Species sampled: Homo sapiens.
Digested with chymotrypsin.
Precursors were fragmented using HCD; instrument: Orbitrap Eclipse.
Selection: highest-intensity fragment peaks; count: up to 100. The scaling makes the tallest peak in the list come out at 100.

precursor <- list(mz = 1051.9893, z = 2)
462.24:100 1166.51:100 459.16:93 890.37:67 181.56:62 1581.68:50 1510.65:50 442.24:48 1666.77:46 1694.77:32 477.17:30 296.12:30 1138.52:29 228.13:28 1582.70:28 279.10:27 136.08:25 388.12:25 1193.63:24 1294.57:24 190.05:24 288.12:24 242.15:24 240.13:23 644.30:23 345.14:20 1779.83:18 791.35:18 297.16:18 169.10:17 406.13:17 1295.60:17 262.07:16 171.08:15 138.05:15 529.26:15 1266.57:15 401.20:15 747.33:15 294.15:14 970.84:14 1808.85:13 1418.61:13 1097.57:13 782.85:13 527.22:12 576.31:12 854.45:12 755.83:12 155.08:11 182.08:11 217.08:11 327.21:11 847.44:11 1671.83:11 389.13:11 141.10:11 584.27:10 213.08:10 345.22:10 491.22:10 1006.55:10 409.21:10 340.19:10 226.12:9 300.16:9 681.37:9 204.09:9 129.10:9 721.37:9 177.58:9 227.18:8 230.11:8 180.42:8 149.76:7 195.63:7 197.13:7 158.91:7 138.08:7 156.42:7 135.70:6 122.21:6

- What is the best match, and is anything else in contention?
  GLRDSDMDYIQTDAIINY, 0.99

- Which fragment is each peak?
  imm Y = 136.08, y1 = 182.08, y2-NH3 = 279.10, int(TDA) = 288.12, y2 = 296.12, int(DAI) = 300.16, b3 = 327.21, int(QTD) = 345.14, int(TDAI) = 401.20, y3 = 409.21, b4 = 442.24, b9++ = 527.22, y5-NH3 = 576.31, b6 = 644.30, b13++ = 755.83, b14-NH3++ = 782.85, b14++ = 791.35, b8 = 890.37, a10 = 1138.52, b10 = 1166.51, a11 = 1266.57, b11 = 1294.57, b13 = 1510.65, b14 = 1581.68, a15 = 1666.77, b15 = 1694.77

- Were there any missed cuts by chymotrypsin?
  2 skipped, after L2 and Y9.

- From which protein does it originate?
  Serine protease HTRA3 (HTRA3, P83110), residues 285 to 302.